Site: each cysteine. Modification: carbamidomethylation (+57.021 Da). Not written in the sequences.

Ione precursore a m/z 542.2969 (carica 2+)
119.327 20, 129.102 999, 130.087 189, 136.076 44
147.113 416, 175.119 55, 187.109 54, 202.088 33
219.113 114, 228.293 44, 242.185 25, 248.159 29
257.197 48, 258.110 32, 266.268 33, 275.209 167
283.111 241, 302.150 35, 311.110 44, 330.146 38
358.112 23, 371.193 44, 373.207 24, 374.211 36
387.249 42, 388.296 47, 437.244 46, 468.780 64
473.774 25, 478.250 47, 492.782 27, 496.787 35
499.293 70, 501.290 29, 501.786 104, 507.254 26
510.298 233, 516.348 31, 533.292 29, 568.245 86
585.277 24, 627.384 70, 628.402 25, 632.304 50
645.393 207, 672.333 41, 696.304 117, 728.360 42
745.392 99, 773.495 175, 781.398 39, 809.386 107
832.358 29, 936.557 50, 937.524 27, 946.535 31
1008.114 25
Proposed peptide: M[Oxidation]YKEQIKK (high)
Monoisotopic mass: 1082.5794 Da; Error: -0.2 ppm; Observed mass: 1082.579 Da
Ion assignments: 129.102 [y1-H2O], 147.113 [y1], 283.111 [a2], 510.298 [precursor-CH4SO 2+], 645.393 [y5], 130.087 [y1-NH3], 773.495 [y6], 275.209 [y2], 696.304 [b5], 809.386 [b6], 745.392 [b6-CH4SO], 568.245 [b4], 627.384 [y5-H2O], 468.780 [y7 2+], 936.557 [y7], 632.304 [b5-CH4SO], 257.197 [y2-H2O], 388.296 [y3], 136.076 [immonium Y], 371.193 [EQI internal], 311.110 [b2], 387.249 [y6 2+], 781.398 [a6], 258.110 [EQ internal], 516.348 [y4], 533.292 [precursor-H2O 2+], 242.185 [IK internal]

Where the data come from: The sample was sourced from Bombyx mori. Experimental condition: material: whole animal; time: egg, freshly laid (white); stage: egg. The digest was prepared with trypsin. For these measurements the instrument was Orbitrap Exploris 480 and fragmentation was done by HCD.